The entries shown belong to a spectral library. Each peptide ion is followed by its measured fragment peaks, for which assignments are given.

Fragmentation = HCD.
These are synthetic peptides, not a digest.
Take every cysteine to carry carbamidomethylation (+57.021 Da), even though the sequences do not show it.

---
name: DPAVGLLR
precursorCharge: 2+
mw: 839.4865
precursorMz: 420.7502
peaks:
  125.071: 3
  141.102: 6  # internal PA-CO
  143.118: 5  # internal AV-CO
  158.092: 2  # y1-NH3
  167.082: 4
  169.097: 9  # internal PA
  171.113: 2  # internal AV
  175.119: 17  # y1
  185.092: 35  # a2
  195.076: 3  # b2-H2O
  196.061: 3
  213.087: 33  # b2
  224.103: 3
  249.087: 3
  256.129: 2  # a3
  266.113: 11  # b3-H2O
  268.165: 2  # internal PAV
  270.181: 2  # internal VGL
  271.176: 10  # y2-NH3
  278.150: 7
  284.124: 51  # b3
  284.196: 2  # internal GLL
  288.203: 4  # y2
  319.703: 2
  355.195: 3  # a4
  363.237: 10  # y7^2+
  368.229: 4
  373.221: 2
  383.193: 2  # b4
  401.286: 6  # y3
  403.232: 8
  423.272: 2
  441.281: 5  # y4-NH3
  458.308: 100  # y4
  540.352: 2  # y5-NH3
  557.377: 65  # y5
  611.388: 2  # y6-NH3
  628.414: 65  # y6
  638.399: 3
  725.466: 2  # y7
Match probability: 0.99

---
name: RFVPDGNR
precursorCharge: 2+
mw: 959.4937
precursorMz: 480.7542
peaks:
  112.087: 18  # imm. R-NH3
  115.087: 8
  129.103: 6
  136.076: 7
  140.082: 6
  157.108: 12  # y1-H2O
  158.092: 10  # y1-NH3
  175.119: 37  # y1
  213.086: 9  # internal PD
  217.134: 13
  245.128: 15
  255.109: 7
  259.155: 35
  272.135: 7  # y2-NH3
  276.184: 6  # a2
  287.151: 17  # b2-NH3
  304.177: 8  # b2
  311.146: 6
  312.126: 6
  329.156: 9  # y3-NH3
  346.183: 100  # y3
  358.222: 7
  375.250: 24  # a3
  386.218: 12  # b3-NH3
  403.245: 31  # b3
  472.241: 41  # prec-NH3^2+
  524.209: 7
  526.316: 5
  541.236: 9  # y5-NH3
  543.339: 16
  558.263: 40  # y5
  598.298: 18  # b5-NH3
  615.325: 52  # b5
  657.331: 15  # y6
  672.346: 12  # b6
  758.390: 7  # a7
  786.386: 11  # b7
  787.380: 12  # y7-NH3
  804.399: 24  # y7
  901.458: 6
Match probability: 0.99

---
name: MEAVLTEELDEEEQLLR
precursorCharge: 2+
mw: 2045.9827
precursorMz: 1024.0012
peaks:
  104.053: 5  # imm. M
  143.118: 5
  170.093: 5
  175.119: 14  # y1
  218.096: 6
  233.095: 12  # a2
  246.091: 10
  261.090: 54  # b2
  288.203: 8  # y2
  300.155: 11  # internal EAV
  332.127: 100  # b3
  333.190: 5
  375.133: 7
  401.287: 6  # y3
  403.200: 22  # a4
  413.238: 7  # internal EAVL
  431.195: 24  # b4
  445.208: 9
  473.232: 5
  516.281: 5
  529.347: 12  # y4
  658.389: 13  # y5
  689.366: 6
  787.432: 13  # y6
  793.407: 5
  898.465: 5  # y7-H2O
  916.474: 28  # y7
  1031.501: 37  # y8
  1144.585: 34  # y9
  1255.613: 6  # y10-H2O
  1273.627: 39  # y10
  1375.672: 5
  1384.658: 6  # y11-H2O
  1402.669: 37  # y11
  1485.720: 5  # y12-H2O
  1503.719: 71  # y12
  1585.816: 5
  1598.803: 7  # y13-H2O
  1616.803: 50  # y13
  1715.855: 5  # y14
Match probability: 0.99